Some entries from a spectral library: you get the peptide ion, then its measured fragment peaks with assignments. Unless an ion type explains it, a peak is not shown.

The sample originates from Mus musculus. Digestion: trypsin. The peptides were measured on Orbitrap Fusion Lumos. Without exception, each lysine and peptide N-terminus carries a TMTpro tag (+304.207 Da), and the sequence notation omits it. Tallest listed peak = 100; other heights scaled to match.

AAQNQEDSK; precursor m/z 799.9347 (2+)
305.213 ... 67 "intact tag"
348.255 ... 35 "a1"
376.250 ... 93 "b1"
447.287 ... 69 "b2"
451.318 ... 38 "y1"
538.350 ... 100 "y2"
575.346 ... 59 "b3"
653.376 ... 45 "y3"
689.389 ... 53 "b4"
782.417 ... 42 "y4"
817.444 ... 41 "b5"
893.454 ... 22 "y5-NH3"
910.475 ... 30 "y5"
946.487 ... 31 "b6"
1024.519 ... 66 "y6"
1061.513 ... 74 "b7"
1152.576 ... 38 "y7"
1223.608 ... 41 "y8"
Assignment confidence: near certain

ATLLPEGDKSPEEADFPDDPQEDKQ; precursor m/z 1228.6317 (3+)
305.214 ... 32 "intact tag"
328.114 ... 7 "internal PDD"
348.257 ... 9 "a1"
376.251 ... 37 "b1"
477.298 ... 36 "b2"
562.387 ... 25 "a3"
572.373 ... 11 "b3-H2O"
579.378 ... 52 "y2"
590.383 ... 74 "b3"
675.472 ... 15 "a4"
694.405 ... 18 "y3"
703.467 ... 81 "b4"
823.448 ... 15 "y4"
902.489 ... 14 "internal PQEDK"
918.484 ... 13 "internal PEGDKS"
988.539 ... 6 "b13²⁺"
1030.546 ... 12 "y6-H2O"
1048.557 ... 100 "y6"
1101.607 ... 12 "b8"
1163.590 ... 20 "y7"
1358.646 ... 7 "y9-NH3"
1375.669 ... 24 "y9"
1522.738 ... 12 "y10"
1620.941 ... 11 "b10"
2162.141 ... 11 "b15"
Assignment confidence: near certain

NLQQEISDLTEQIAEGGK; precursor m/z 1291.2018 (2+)
305.213 ... 18 "intact tag"
419.257 ... 80 "b1"
451.318 ... 22 "y1"
504.344 ... 22 "a2"
508.342 ... 27 "y2"
532.341 ... 45 "b2"
565.362 ... 100 "y3"
660.400 ... 58 "b3"
694.406 ... 53 "y4"
765.443 ... 78 "y5"
788.455 ... 52 "b4"
878.528 ... 26 "y6"
917.501 ... 82 "b5"
989.554 ... 18 "y7-NH3"
1006.580 ... 15 "y7"
1030.582 ... 43 "b6"
1117.612 ... 20 "b7"
1215.621 ... 27 "b8-NH3"
1232.639 ... 53 "b8"
1349.765 ... 21 "y10"
1428.769 ... 18 "b10-H2O"
Assignment confidence: near certain

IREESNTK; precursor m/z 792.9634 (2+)
305.213 ... 36 "intact tag"
390.302 ... 31 "a1"
418.297 ... 100 "b1"
451.318 ... 9 "y1"
574.398 ... 6 "b2"
675.446 ... 4 "a3"
703.441 ... 4 "b3"
753.438 ... 3 "y4"
783.955 ... 5 "parent-H2O²⁺"
804.486 ... 5 "a4"
815.456 ... 3 "b4-NH3"
832.481 ... 11 "b4"
902.485 ... 5 "b5-NH3"
919.514 ... 4 "b5"
1005.563 ... 3 "a6"
1016.528 ... 4 "b6-NH3"
1033.557 ... 7 "b6"
1106.608 ... 5 "a7"
1134.602 ... 5 "b7"
Assignment confidence: near certain